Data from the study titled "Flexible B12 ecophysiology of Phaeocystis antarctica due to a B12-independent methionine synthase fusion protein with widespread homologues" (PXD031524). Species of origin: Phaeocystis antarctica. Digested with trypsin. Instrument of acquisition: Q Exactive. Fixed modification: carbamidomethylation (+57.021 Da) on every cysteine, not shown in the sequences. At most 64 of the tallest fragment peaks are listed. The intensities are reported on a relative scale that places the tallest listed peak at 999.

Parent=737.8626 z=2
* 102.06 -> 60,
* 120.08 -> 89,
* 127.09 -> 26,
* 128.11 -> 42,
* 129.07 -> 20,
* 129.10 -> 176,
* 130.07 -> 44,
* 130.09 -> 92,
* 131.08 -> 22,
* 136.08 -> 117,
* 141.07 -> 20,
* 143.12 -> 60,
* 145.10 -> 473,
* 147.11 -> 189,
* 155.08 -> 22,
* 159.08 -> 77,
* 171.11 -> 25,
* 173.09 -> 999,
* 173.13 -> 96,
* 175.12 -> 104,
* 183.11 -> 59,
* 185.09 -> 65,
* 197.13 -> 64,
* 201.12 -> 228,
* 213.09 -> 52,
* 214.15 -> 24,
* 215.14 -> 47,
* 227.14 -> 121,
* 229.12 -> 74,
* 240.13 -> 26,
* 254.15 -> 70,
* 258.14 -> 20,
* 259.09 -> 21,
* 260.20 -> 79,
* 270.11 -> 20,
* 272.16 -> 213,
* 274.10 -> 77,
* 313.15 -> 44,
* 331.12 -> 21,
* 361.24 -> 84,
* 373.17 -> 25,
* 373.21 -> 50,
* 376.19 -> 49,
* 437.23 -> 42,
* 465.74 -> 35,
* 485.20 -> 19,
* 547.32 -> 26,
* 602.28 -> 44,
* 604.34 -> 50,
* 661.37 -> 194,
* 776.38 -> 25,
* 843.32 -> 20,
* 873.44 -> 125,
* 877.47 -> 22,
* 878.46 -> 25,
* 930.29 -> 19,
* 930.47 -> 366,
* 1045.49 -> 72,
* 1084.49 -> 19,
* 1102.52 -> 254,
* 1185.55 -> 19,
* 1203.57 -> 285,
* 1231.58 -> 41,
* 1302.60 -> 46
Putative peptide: TAVTGDGPDGGWTIK
Confidence: confident, 99%
Mods: none | Elemental formula: C64H99N17O23 | Monoisotopic mass: 1473.7100 Da | Mass error: +0.5 ppm | Share of listed intensity explained: 81%
Fragment assignments:
* 102.06 -> 60 ?,
* 120.08 -> 89 ?,
* 127.09 -> 26 ?,
* 128.11 -> 42 ?,
* 129.07 -> 20 ?,
* 129.10 -> 176 y1-H2O,
* 130.07 -> 44 ?,
* 130.09 -> 92 y1-NH3,
* 131.08 -> 22 int(TG-CO),
* 136.08 -> 117 ?,
* 141.07 -> 20 int(TG-H2O),
* 143.12 -> 60 int(AV-CO),
* 145.10 -> 473 a2,
* 147.11 -> 189 y1,
* 155.08 -> 22 b2-H2O,
* 159.08 -> 77 int(TG),
* 171.11 -> 25 int(AV),
* 173.09 -> 999 b2,
* 173.13 -> 96 int(VT-CO),
* 175.12 -> 104 ?,
* 183.11 -> 59 int(VT-H2O),
* 185.09 -> 65 int(PD-CO),
* 197.13 -> 64 int(TI-H2O),
* 201.12 -> 228 int(VT),
* 213.09 -> 52 int(PD),
* 214.15 -> 24 ?,
* 215.14 -> 47 int(TI),
* 227.14 -> 121 ?,
* 229.12 -> 74 ?,
* 240.13 -> 26 int(VTG-H2O),
* 254.15 -> 70 b3-H2O,
* 258.14 -> 20 int(VTG),
* 259.09 -> 21 ?,
* 260.20 -> 79 y2,
* 270.11 -> 20 int(DGP),
* 272.16 -> 213 b3,
* 274.10 -> 77 int(TGD),
* 313.15 -> 44 ?,
* 331.12 -> 21 int(TGDG),
* 361.24 -> 84 y3,
* 373.17 -> 25 ?,
* 373.21 -> 50 b4,
* 376.19 -> 49 ?,
* 437.23 -> 42 y8²⁺,
* 465.74 -> 35 y9²⁺,
* 485.20 -> 19 ?,
* 547.32 -> 26 y4,
* 602.28 -> 44 ?,
* 604.34 -> 50 y5,
* 661.37 -> 194 y6,
* 776.38 -> 25 ?,
* 843.32 -> 20 ?,
* 873.44 -> 125 y8,
* 877.47 -> 22 ?,
* 878.46 -> 25 ?,
* 930.29 -> 19 ?,
* 930.47 -> 366 y9,
* 1045.49 -> 72 y10,
* 1084.49 -> 19 ?,
* 1102.52 -> 254 y11,
* 1185.55 -> 19 y12-H2O,
* 1203.57 -> 285 y12,
* 1231.58 -> 41 ?,
* 1302.60 -> 46 ?